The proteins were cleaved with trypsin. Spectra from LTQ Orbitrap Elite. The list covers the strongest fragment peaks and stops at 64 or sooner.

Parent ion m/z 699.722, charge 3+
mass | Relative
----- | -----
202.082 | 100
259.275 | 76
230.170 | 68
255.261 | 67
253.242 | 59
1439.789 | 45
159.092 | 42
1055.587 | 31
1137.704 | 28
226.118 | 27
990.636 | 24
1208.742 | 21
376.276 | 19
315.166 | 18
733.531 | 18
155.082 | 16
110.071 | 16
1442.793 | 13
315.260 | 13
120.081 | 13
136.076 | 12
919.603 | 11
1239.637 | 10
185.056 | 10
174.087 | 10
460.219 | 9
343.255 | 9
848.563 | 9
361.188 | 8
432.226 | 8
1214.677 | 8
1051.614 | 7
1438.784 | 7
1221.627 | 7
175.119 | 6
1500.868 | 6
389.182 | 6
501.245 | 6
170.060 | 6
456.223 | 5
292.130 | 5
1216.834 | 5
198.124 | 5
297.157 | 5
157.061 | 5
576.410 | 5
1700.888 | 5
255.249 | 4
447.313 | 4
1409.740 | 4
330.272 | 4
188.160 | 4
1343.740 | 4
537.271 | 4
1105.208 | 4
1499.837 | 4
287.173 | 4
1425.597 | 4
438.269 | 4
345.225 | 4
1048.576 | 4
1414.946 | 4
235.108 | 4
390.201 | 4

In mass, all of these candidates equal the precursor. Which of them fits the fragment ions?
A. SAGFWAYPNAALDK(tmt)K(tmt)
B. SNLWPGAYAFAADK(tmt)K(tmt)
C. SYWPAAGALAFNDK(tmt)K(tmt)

Option B.

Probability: 99%
Annotated peaks: 120.081 [Imm-F], 136.076 [Imm-Y], 159.092 [Imm-W], 174.087 [a2], 185.056 [b2-NH3], 202.082 [b2], 226.118 [PGA internal], 230.170 [intact tag], 287.173 [a3], 292.130 [GAY internal], 297.157 [b3-H2O], 315.166 [b3], 361.188 [AFAA internal], 376.276 [y1], 389.182 [PGAY internal], 460.219 [PGAYA internal], 501.245 [b4], 733.531 [y2], 848.563 [y3], 919.603 [y4], 990.636 [y5], 1137.704 [y6], 1208.742 [y7]